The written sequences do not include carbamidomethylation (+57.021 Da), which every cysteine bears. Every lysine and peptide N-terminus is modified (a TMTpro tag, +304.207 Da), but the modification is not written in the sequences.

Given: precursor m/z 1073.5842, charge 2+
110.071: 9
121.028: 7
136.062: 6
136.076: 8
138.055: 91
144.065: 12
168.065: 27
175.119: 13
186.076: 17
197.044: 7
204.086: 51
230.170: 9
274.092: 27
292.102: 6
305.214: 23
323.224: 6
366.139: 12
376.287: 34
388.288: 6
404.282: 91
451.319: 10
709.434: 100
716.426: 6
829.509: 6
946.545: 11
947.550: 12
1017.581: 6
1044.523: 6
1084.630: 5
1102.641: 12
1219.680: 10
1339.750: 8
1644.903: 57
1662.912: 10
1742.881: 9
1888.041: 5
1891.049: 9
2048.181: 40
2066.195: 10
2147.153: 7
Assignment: VPQSLTTAPAS[Phospho]PPVLQR
Certainty: probable
Molecular formula: C86[13C]7H158N23[15N]2O30P; Calculated mass: 2145.1520 Da; Intensity explained: 51%; Precursor neutral mass: 2145.154 Da; Stretches of unproven order: P2-S4, T6-A8, P9-S11, P12-Q16
Ion assignments:
709.434 y6
404.282 b1
1644.903 y16-H3PO4
376.287 a1
305.214 whole tag
175.119 y1
947.550 y9-H3PO4 13C
1102.641 b8
946.545 y9-H3PO4
1219.680 y12-H3PO4
1742.881 y16
1339.750 b11-H3PO4
1044.523 y9
716.426 b4
829.509 b5
1017.581 y10-H3PO4
1084.630 b8-H2O

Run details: Source species: Rattus norvegicus. Conditions of this sample: material: hippocampus; time: aged (70 weeks old at start); extract: phosphopeptide enrichment; tmt mix: ethanol gavage and water gavage rats; fraction: 4. The enzyme used for digestion was trypsin. Instrument used: Q Exactive HF.